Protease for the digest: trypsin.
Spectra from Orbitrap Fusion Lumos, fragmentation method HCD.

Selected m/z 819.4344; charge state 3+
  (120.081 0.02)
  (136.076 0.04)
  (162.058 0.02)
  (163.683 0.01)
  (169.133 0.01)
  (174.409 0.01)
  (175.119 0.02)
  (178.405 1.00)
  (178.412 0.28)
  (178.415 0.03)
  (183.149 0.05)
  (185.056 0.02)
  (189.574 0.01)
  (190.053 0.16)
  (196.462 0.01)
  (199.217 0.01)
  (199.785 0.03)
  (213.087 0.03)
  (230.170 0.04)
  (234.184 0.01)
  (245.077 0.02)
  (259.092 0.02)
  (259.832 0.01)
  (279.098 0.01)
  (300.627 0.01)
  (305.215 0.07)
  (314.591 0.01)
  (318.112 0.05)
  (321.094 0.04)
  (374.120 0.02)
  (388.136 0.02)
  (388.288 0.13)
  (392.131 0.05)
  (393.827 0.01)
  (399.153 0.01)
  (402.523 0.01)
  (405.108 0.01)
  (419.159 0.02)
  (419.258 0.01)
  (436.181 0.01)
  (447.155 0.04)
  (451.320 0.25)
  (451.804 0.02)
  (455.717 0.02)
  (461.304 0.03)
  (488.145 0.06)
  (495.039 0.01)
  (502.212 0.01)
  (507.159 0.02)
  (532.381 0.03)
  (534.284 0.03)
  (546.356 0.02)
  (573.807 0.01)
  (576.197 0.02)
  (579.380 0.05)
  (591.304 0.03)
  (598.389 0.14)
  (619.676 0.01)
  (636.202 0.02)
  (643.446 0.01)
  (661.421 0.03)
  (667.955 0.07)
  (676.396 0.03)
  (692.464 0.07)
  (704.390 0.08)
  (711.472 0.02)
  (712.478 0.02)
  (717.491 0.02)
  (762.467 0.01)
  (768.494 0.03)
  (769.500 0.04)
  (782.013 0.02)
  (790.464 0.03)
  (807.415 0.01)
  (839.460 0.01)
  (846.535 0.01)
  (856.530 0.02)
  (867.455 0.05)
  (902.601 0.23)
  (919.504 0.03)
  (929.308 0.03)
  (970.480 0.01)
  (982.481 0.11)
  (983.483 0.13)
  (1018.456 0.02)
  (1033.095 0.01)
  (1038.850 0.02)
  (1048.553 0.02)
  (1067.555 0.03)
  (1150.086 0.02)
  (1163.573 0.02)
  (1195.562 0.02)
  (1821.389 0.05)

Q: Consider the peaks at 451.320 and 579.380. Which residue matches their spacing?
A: The observed gap, 128.060, agrees with the residue mass of glutamine (Q), 128.059.

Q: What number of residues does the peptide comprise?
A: A total of 15 residues.

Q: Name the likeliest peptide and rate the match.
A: [Acetyl]-M[Oxidation]MADEEEEVK[TMTpro]PILQK[TMTpro]
Assignment confidence: strong
Alternative assignments: [Acetyl]-MM[Oxidation]ADEEEEVK[TMTpro]PILQK[TMTpro], very weak
Positional isomers that this scan does not fully resolve.

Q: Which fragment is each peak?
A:
m/z 451.320: y1 +K[TMTpro]
m/z 579.380: y2 +Q
m/z 692.464: y3 +L
m/z 902.601: y5 +PI
m/z 451.804: y5++
m/z 667.955: y6++ +K[TMTpro]
m/z 717.491: y7++ +V
m/z 782.013: y8++ +E
m/z 846.535: y9++ +E
m/z 1033.095: y12++ +DEE
m/z 190.053: b1 +[Acetyl]-M[Oxidation]
m/z 321.094: b2 +M
m/z 392.131: b3 +A
m/z 507.159: b4 +D
m/z 636.202: b5 +E
m/z 374.120: b3-H2O
m/z 162.058: a1
m/z 318.112: internal MAD
m/z 388.136: internal EEE
m/z 447.155: internal MADE
m/z 643.446: internal K[TMTpro]PI
m/z 661.421: internal EVK[TMTpro]
m/z 790.464: internal EEVK[TMTpro]
m/z 305.215: intact tag